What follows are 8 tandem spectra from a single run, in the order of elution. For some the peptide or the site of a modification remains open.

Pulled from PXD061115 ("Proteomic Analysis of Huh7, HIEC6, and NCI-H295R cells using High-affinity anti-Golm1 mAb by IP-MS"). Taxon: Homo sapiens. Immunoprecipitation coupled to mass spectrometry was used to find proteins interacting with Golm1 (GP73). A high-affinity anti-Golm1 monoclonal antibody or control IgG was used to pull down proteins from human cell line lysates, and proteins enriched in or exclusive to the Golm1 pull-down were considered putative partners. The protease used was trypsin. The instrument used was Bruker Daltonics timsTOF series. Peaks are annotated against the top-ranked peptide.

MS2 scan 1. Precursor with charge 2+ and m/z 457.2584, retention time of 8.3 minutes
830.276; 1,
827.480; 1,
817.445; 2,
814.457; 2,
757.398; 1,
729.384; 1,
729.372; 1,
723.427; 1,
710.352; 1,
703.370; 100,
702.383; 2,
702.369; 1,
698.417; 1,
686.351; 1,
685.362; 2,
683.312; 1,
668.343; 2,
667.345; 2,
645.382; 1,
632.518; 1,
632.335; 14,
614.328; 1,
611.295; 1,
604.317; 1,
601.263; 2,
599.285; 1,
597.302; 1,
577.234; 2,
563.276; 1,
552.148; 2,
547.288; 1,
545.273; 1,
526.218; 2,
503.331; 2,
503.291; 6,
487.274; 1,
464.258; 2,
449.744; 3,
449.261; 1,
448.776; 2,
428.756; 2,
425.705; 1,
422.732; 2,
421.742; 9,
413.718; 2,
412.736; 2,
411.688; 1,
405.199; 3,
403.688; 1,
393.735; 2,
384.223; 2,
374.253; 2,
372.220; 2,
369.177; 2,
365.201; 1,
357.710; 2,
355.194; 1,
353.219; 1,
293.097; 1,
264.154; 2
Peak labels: none made
Candidates, best first: no peptide assigned
Neutral mass: 912.502 Da

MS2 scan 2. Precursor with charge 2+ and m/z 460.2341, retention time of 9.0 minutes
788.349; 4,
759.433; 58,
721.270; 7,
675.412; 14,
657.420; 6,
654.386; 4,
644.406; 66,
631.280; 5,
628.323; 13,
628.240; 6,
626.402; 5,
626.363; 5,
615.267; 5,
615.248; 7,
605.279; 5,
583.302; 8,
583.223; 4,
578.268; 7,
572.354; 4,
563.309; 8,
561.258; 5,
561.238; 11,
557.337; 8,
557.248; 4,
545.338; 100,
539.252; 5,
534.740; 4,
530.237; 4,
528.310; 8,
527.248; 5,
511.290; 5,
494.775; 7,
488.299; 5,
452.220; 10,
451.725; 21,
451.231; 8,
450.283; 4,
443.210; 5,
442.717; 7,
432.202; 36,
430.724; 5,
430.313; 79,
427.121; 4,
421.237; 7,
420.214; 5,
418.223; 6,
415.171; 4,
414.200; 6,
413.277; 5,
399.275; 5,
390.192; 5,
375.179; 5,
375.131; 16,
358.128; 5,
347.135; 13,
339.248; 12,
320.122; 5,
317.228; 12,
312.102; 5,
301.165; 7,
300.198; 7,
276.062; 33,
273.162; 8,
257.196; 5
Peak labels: y2 (317.23), y3 (430.31), y4 (545.34), y5 (644.41), y6 (759.43), b2 (276.06), b3 (375.13), y2-NH3 (300.20), y4-NH3 (528.31), y5-H2O (626.40), a3 (347.14), p-H2O^2 (451.23), p-NH3^2 (451.73), int. DVDI (443.21)
Candidates, best first:
- C[Carbamidomethyl]DVDIR[Methyl]K [fairly confident, 90%]
Elemental formula: C37H66N12O13S
Calculated monoisotopic mass: 918.4593 Da
Error: -6.1 ppm
Neutral mass: 918.454 Da
Stretches of unproven order: R6-K7

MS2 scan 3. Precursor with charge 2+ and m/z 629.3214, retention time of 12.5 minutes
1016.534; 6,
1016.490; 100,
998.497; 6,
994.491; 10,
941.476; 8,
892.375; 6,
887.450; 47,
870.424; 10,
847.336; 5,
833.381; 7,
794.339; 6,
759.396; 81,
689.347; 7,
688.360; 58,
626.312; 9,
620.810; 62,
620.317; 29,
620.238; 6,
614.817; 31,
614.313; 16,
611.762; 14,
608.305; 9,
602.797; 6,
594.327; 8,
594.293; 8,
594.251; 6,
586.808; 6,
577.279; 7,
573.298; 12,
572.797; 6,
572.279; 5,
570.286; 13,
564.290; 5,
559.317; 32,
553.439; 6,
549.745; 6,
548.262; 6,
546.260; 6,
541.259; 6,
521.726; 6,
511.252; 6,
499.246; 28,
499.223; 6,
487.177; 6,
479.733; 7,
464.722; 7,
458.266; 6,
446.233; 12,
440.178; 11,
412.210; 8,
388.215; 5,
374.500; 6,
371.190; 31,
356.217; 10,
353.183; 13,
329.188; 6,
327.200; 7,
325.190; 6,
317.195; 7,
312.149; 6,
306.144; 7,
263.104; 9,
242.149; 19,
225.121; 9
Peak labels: y3 (317.20), y4 (446.23), y5 (559.32), y6 (688.36), y7 (759.40), y8 (887.45), y9 (1016.49), y10^2 (572.80), b2 (242.15), b3 (371.19), b4 (499.25), b5 (570.29), y8-NH3 (870.42), y9-H2O (998.50), y10-NH3^2 (564.29), b2-NH3 (225.12), b3-H2O (353.18), b9-H2O (994.49), p-H2O^2 (620.32), p-NH3^2 (620.81)
Candidates, best first:
- [Delta:H(2)C(2)]-SKEQAELEAAR [fairly confident, 85%]
- anything else [doubtful, 15%]
Calculated monoisotopic mass: 1256.6361 Da
Error: -6.2 ppm
Neutral mass: 1256.628 Da
Stretches of unproven order: A9-R11

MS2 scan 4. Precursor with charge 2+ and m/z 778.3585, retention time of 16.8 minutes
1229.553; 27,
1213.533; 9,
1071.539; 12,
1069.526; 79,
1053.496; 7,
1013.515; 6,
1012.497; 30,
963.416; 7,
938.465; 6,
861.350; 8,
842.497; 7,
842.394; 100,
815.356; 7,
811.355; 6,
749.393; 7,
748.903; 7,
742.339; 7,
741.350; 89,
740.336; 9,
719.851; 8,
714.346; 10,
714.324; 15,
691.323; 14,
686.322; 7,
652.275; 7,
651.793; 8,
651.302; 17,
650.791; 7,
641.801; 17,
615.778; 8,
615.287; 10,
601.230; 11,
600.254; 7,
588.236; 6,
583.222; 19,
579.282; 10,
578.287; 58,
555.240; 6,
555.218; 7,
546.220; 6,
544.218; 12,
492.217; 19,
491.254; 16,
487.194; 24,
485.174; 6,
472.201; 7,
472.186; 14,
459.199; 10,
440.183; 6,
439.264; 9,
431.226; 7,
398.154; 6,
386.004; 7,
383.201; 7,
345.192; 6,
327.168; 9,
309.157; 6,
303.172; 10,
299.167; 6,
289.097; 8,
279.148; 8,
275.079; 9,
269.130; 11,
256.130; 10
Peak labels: y3 (303.17), y5 (491.25), y6 (578.29), y7 (741.35), y8 (842.39), y10 (1012.50), y11 (1069.53), y12 (1229.55), y12^2 (615.29), y13^2 (650.79), b3 (256.13), b4 (327.17), b5 (487.19), b6 (544.22), b7 (601.23), b8 (714.32), b9 (815.36), y9-NH3 (938.47), y13-H2O^2 (641.80), y14-H2O^2 (691.32), y15-H2O^2 (719.85), b4-H2O (309.16), b7-H2O (583.22), a5 (459.20), a8 (686.32), int. C[Carbamidomethyl]GG (275.08), int. AC[Carbamidomethyl]G (289.10)
Candidates, best first:
- [Acetyl]-GGVAC[Carbamidomethyl]GGLTYSSTAGR [fairly confident, 85%]
- anything else [doubtful, 15%]
Elemental formula: C63H102N20O24S
Calculated monoisotopic mass: 1554.7097 Da
Error: -4.6 ppm
Neutral mass: 1554.702 Da
Stretches of unproven order: G1-V3, S12-T13, A14-R16

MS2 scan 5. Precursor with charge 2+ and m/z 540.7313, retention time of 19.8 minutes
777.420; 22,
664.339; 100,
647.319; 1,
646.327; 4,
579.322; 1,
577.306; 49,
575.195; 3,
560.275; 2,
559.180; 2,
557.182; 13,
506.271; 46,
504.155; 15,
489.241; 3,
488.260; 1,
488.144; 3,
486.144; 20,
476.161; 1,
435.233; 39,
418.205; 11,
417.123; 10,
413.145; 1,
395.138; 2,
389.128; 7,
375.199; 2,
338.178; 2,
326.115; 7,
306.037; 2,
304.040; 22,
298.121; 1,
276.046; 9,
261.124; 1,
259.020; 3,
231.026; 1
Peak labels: y2 (338.18), y3 (435.23), y4 (506.27), y5 (577.31), y6 (664.34), y7 (777.42), b2 (304.04), b3 (417.12), b4 (504.16), b5 (575.20), y3-NH3 (418.21), y4-H2O (488.26), y4-NH3 (489.24), y5-NH3 (560.28), y6-H2O (646.33), b4-H2O (486.14), b5-H2O (557.18), a2 (276.05), a3 (389.13), a4 (476.16), int. PY (261.12)
Candidates, best first:
- C[Pyro-carbamidomethyl]C[Carbamidomethyl]ISAAPYR [fairly confident, 90%]
Calculated monoisotopic mass: 1079.4528 Da
Error: -4.4 ppm
Neutral mass: 1079.448 Da
Stretches of unproven order: C1-C2, Y8-R9

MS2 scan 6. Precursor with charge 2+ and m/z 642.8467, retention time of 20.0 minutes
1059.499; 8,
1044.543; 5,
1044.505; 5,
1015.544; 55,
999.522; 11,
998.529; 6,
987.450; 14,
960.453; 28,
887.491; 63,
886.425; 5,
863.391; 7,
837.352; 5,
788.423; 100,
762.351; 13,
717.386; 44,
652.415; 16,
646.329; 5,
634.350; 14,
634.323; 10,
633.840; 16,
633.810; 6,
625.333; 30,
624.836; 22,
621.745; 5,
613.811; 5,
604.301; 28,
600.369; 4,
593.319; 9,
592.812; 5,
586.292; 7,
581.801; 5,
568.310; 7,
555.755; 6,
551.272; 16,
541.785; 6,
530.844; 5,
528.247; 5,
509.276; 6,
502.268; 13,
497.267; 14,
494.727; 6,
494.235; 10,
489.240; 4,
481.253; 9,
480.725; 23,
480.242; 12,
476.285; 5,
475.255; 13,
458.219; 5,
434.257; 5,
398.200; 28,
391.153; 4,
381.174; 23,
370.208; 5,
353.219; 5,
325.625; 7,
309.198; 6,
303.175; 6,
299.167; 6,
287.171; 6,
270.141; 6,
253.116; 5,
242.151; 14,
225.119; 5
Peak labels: y2 (303.18), y4 (475.26), y5 (604.30), y6 (717.39), y7 (788.42), y8 (887.49), y9 (1015.54), b2 (270.14), b3 (398.20), b4 (497.27), b5 (568.31), y5-H2O (586.29), y9-NH3 (998.53), b2-NH3 (253.12), b3-NH3 (381.17), b4-NH3 (480.24), b5-NH3 (551.27), a2 (242.15), a3 (370.21), p-H2O^2 (633.84), p-NH3^2 (634.32), int. QVA (299.17)
Candidates, best first:
- [Acetyl]-QVQVALETAQR [leaning, 75%]
- anything else [doubtful, 25%]
Neutral mass: 1283.679 Da

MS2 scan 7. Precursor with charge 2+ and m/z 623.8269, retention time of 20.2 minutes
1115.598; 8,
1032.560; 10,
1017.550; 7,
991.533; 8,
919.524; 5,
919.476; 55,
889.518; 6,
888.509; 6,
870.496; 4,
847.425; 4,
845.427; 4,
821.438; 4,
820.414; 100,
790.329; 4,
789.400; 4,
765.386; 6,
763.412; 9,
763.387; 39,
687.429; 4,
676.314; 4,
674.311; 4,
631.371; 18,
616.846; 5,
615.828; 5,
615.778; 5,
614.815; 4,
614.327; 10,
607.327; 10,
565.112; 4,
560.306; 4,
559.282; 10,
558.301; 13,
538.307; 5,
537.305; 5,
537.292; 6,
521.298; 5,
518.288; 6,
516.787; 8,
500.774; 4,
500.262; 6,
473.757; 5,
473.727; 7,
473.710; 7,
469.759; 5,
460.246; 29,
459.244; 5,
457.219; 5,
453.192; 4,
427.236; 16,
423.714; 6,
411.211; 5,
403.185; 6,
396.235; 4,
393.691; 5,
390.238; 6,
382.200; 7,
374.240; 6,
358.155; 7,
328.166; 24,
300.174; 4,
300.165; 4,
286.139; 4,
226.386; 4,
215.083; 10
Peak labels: none made
Candidates, best first: unassigned
Neutral mass: 1245.639 Da

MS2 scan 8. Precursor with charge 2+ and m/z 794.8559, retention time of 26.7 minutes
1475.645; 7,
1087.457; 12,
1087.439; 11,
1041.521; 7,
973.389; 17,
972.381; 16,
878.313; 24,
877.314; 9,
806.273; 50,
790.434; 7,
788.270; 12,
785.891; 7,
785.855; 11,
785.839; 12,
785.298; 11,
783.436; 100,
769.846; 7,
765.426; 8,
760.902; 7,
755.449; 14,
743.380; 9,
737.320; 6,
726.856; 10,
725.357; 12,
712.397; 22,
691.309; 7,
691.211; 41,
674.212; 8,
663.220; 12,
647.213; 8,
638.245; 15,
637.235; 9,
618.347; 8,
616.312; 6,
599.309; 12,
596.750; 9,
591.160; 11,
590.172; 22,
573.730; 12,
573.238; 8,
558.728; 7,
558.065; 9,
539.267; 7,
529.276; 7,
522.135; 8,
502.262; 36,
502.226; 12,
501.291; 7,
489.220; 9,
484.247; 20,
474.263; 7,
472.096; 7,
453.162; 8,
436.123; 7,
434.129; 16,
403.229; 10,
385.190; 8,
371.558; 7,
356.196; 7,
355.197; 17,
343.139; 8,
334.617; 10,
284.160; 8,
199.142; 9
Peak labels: y7 (806.27), y8 (877.31), y10 (1087.46), b4 (355.20), b5 (502.26), b6 (599.31), b7 (712.40), b8 (783.44), y6-H2O (691.21), y7-H2O (788.27), y9-H2O (972.38), b5-H2O (484.25), b8-H2O (765.43), p-H2O^2 (785.86), int. PSV (284.16), int. C[Carbamidomethyl]GDT (434.13), y9-H2O M+1 (973.39)
Candidates, best first:
- APSVFPLAPC[Carbamidomethyl]C[Carbamidomethyl]GDTP [fairly confident, 90%]
Elemental formula: C69H105N17O22S2
Calculated monoisotopic mass: 1587.7062 Da
Error: -5.6 ppm
Neutral mass: 1587.697 Da
Stretches of unproven order: A1-V4, P9-P15